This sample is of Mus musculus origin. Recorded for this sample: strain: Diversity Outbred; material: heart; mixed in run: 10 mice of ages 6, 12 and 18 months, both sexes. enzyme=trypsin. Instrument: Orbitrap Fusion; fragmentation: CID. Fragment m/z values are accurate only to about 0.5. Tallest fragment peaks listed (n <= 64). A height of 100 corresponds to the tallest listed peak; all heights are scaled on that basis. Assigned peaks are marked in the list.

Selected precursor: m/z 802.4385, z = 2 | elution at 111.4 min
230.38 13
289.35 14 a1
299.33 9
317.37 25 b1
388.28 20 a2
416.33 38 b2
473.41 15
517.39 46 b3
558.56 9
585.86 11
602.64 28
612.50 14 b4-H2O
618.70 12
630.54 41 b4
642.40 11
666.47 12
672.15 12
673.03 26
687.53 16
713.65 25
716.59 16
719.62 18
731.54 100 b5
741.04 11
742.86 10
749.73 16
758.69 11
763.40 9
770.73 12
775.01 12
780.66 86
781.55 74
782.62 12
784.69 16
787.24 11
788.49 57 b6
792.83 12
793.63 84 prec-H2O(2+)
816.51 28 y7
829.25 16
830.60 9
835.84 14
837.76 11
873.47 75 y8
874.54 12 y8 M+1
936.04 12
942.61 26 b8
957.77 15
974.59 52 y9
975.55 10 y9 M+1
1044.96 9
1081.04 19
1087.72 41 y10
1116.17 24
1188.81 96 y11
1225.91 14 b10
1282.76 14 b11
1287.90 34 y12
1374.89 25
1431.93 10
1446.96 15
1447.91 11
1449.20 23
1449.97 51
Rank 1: [+229.1629]-SVTLTGPGPWGFR (high, 99%)
Share of listed intensity explained: 52%
Backbone bonds with an ion: 9 of 12
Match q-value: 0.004